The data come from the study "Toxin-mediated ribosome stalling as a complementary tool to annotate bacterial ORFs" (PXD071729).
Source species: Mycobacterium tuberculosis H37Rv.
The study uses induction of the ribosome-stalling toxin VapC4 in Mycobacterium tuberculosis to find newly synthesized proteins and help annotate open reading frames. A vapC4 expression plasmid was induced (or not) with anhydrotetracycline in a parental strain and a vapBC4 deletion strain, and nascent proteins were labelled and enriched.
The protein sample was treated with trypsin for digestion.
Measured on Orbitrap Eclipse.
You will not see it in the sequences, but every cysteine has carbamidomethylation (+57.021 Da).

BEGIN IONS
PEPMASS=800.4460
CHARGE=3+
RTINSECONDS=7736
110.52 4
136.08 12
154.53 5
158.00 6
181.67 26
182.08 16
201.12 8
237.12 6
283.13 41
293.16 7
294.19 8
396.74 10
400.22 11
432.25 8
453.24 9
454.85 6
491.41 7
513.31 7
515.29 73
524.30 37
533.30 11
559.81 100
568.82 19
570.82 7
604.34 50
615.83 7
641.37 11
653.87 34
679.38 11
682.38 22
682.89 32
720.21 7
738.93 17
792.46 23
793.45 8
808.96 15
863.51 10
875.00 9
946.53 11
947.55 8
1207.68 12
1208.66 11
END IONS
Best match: IPAPSAAAIATTAAVGISALAAGAVTY - 90%
Mods: none
Chemical formula: C108H179N27O34
Calculated monoisotopic mass: 2398.3108 Da
Mass error: +2.2 ppm
Cleavages seen: 7 of 26
Peptide ends: one end was not made by the enzyme
Ions assigned: 283.13 = y2; 792.46 = b9; 182.08 = y1; 136.08 = immonium Y; 1207.68 = b14; 946.53 = b11-H2O; 679.38 = b8; 863.51 = b10; 453.24 = y4